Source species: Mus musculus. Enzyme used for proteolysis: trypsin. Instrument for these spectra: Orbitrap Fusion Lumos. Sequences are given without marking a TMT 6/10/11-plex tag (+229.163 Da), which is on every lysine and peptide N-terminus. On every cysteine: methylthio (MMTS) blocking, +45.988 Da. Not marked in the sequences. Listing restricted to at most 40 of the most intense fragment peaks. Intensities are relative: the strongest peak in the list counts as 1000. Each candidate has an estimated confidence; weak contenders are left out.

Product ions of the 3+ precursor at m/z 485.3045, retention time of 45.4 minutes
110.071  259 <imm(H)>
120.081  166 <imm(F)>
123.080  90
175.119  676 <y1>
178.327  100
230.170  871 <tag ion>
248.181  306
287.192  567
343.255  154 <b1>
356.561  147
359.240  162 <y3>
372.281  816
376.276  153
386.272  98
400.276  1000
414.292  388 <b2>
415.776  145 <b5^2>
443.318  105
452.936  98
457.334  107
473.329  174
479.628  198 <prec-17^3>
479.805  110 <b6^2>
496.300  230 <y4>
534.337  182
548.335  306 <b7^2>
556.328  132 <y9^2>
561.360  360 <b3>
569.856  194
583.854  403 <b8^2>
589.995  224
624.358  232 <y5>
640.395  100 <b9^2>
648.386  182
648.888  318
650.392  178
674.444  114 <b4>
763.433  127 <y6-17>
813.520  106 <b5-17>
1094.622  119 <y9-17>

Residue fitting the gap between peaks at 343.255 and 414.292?
The gap is 71.037, which matches alanine (A), residue mass 71.037.

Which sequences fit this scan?
IAFIRQHAIR
ID confidence: 99%

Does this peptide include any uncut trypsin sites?
Cleavage did not occur after R5; the total is 1.

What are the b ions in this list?
b1, b2, b3, b4, b5, b6, b7, b8 and b9.

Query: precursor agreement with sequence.
Error in ppm: +2.5 (calculated m/z 485.3033).